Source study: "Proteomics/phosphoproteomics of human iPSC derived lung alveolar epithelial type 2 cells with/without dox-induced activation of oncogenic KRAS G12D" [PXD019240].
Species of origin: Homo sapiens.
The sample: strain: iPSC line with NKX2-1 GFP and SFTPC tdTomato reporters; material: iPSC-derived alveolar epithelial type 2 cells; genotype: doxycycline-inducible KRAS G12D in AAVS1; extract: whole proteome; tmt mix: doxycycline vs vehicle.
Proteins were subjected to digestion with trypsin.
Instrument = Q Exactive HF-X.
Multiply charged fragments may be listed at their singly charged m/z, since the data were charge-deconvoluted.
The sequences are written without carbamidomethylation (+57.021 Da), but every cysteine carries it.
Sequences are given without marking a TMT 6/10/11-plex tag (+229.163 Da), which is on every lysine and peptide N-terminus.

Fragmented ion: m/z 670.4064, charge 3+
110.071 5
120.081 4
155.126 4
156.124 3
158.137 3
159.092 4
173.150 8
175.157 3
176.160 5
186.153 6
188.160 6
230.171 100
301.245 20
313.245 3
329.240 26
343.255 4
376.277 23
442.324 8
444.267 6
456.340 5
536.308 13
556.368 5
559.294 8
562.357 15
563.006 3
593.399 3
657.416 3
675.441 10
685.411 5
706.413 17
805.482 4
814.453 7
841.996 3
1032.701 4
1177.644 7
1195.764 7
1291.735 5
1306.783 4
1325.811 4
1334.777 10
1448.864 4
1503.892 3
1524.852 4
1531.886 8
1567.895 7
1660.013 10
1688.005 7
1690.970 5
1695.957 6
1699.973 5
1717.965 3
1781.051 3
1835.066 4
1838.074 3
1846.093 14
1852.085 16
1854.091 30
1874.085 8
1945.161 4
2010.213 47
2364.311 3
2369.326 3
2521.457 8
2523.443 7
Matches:
#1 VINEEYKIWK (confident)
Monoisotopic mass: 2008.1966 Da | Precursor mass error: +0.4 ppm | Explained intensity: 43% | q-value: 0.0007 | Order taken from the database: none
Peak labels: 159.092 -> W immonium; 230.171 -> intact tag; 301.245 -> a1; 329.240 -> b1; 376.277 -> y1; 442.324 -> b2; 556.368 -> b3; 562.357 -> y2; 657.416 -> a4; 675.441 -> y3; 685.411 -> b4; 814.453 -> b5; 1032.701 -> y4; 1195.764 -> y5; 1306.783 -> a7; 1334.777 -> b7; 1567.895 -> y8